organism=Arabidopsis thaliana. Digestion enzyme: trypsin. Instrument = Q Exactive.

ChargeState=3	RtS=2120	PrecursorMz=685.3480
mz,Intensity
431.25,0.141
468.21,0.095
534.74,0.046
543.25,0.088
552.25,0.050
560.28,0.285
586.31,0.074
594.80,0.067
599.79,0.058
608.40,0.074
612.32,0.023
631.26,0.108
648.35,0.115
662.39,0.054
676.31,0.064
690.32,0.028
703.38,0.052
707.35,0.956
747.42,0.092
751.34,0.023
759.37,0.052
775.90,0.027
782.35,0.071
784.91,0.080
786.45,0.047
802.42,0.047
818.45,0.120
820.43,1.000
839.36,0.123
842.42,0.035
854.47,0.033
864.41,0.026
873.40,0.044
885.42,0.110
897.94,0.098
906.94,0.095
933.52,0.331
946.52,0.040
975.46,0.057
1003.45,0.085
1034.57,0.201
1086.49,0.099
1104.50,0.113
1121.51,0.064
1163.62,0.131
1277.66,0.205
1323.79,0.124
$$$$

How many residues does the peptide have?
It contains 16 residues.

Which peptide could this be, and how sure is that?
QLEN(+0.98)YKNETILFEQQR
Chance of being right: 0.98

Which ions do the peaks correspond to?
431.25 = y(3), 468.21 = b(4)-H2O, 543.25 = y(4)-NH3, 552.25 = b(9)-H2O++, 560.28 = y(4), 631.26 = b(5)-H2O, 690.32 = y(5)-NH3, 703.38 = y(11)++, 707.35 = y(5), 759.37 = b(6)-H2O, 775.90 = y(12)-H2O++, 784.91 = y(12)++, 802.42 = y(6)-H2O, 820.43 = y(6), 842.42 = y(13)++, 873.40 = b(7)-H2O, 897.94 = y(14)-H2O++, 906.94 = y(14)++, 933.52 = y(7), 1003.45 = b(8)-NH3, 1034.57 = y(8), 1104.50 = b(9)-NH3, 1121.51 = b(9), 1163.62 = y(9), 1277.66 = y(10)